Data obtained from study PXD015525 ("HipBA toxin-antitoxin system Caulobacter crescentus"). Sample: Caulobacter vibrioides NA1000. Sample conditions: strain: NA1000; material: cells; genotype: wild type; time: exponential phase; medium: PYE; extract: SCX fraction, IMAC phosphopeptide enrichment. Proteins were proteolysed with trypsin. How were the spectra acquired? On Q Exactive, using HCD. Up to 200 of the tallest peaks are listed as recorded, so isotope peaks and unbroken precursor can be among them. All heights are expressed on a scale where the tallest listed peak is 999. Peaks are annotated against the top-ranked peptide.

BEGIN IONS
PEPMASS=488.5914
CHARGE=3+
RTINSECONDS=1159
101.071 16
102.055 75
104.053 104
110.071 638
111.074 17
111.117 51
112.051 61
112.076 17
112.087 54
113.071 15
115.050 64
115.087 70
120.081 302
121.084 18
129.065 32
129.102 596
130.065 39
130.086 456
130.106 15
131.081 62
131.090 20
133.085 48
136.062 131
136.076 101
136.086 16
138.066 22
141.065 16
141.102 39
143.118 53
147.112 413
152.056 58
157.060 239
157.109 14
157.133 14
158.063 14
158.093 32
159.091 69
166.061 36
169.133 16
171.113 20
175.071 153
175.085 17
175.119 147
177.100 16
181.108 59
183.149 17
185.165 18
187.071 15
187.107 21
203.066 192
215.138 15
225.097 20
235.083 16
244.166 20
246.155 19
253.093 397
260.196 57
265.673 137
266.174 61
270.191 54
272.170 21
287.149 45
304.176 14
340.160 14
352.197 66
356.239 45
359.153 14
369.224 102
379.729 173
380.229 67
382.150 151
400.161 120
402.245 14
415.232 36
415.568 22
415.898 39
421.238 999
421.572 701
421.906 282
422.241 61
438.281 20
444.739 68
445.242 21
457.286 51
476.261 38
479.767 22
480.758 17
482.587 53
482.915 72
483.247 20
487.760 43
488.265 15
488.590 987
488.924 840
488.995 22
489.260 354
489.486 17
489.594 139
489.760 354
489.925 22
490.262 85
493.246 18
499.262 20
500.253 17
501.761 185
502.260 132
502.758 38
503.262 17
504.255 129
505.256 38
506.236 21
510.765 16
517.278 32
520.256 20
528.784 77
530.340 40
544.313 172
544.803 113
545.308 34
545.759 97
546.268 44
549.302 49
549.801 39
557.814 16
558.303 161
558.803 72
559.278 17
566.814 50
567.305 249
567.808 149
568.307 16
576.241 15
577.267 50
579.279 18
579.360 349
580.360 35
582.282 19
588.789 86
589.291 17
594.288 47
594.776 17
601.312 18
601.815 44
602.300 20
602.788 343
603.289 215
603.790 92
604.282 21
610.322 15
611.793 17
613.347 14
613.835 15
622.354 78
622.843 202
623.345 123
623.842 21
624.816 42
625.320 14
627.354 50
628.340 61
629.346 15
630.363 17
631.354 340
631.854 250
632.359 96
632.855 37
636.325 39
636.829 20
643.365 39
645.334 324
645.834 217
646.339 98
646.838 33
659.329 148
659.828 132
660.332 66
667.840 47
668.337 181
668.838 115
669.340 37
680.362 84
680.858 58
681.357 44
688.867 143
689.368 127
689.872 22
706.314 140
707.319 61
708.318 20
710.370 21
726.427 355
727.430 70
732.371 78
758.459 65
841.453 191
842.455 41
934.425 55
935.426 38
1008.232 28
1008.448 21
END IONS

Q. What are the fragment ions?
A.
421.24	y10+++
488.59	precursor+++
488.92	precursor+++ iso1
421.57	y10+++ iso1
129.10	y1-H2O
130.09	y1-NH3
147.11	y1
489.26	precursor+++ iso2
602.79	b10++
631.35	y10++
120.08	imm F
421.91	y10+++ iso2
631.85	y10++ iso1
603.29	b10++ iso1
622.84	y10-NH3++
203.07	b2
379.73	y6++
175.07	a2
659.33	b11++
688.87	y11++
706.31	b6
489.59	precursor+++ iso3
265.67	y4++
659.83	b11++ iso1
504.26	internal-FRAE
689.37	y11++ iso1
623.35	y10-NH3++ iso1
632.36	y10++ iso2
603.79	b10++ iso2
622.35	y10-H2O++
102.06	imm E
482.92	precursor-NH3+++
380.23	y6++ iso1
660.33	b11++ iso2
628.34	y5-NH3
707.32	b6 iso1
422.24	y10+++ iso3
266.17	y4++ iso1
260.20	y2
934.43	b8
112.09	imm R-NH3
482.59	precursor-H2O+++
627.35	y5-H2O
577.27	b5
549.30	y9-NH3++
530.34	y4
549.80	y9-NH3++ iso1
505.26	internal-FRAE iso1
935.43	b8 iso1
632.86	y10++ iso3
479.77	y8++
689.87	y11++ iso2
506.24	b4
623.84	y10-NH3++ iso2
708.32	b6 iso2
499.26	internal-IDRN
483.25	precursor-NH3+++ iso1
131.09	y1-NH3 iso1
121.08	imm F iso1
557.81	y9++
629.35	y5-NH3 iso1
130.11	y1-H2O iso1

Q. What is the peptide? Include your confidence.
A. SDFRAEIDRNLK 0.99